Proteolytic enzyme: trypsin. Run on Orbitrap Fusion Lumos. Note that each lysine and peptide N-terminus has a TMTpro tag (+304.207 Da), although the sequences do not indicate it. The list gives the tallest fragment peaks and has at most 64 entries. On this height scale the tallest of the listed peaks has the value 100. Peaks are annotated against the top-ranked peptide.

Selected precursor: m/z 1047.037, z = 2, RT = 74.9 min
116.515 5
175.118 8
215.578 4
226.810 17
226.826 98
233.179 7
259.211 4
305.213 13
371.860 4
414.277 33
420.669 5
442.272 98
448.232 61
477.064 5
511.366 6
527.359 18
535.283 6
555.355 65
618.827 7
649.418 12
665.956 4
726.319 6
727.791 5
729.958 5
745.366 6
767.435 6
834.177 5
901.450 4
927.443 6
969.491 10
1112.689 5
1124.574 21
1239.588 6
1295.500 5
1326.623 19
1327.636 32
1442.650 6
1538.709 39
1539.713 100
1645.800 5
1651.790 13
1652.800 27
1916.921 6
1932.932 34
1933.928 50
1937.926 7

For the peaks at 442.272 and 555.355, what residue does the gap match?
Gap: 113.083 | Match: leucine or isoleucine (L/I) | Residue mass: 113.084

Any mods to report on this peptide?
No reportable modification.

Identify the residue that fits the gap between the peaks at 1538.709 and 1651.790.
The residue mass of leucine or isoleucine (L/I) is 113.084, which matches the gap of 113.081.

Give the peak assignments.
y1 +R at 175.12 | y4 +AAM at 448.23 | y6 +YD at 726.32 | y10 at 1124.57 | y11 +D at 1239.59 | y12 +S at 1326.62 | y14 +PD at 1538.71 | y15 +L at 1651.79 | b1 +H at 442.27 | b2 +L at 555.36 | b4 +PD at 767.44 | b6 +SD at 969.49 | b9-H2O++ at 618.83 | a1 at 414.28 | a2 at 527.36 | intact tag at 305.21

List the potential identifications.
HLPDSDVVSIYDAAMR
Match confidence: 0.99

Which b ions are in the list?
b1, b2, b4 and b6.

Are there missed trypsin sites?
There are none.

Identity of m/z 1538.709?
Identity of m/z 1538.709: y14 - the last 14 residues (PDSDVVSIYDAAMR), charge 1+.

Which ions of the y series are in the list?
y1, y4, y6, y10, y11, y12, y14 and y15.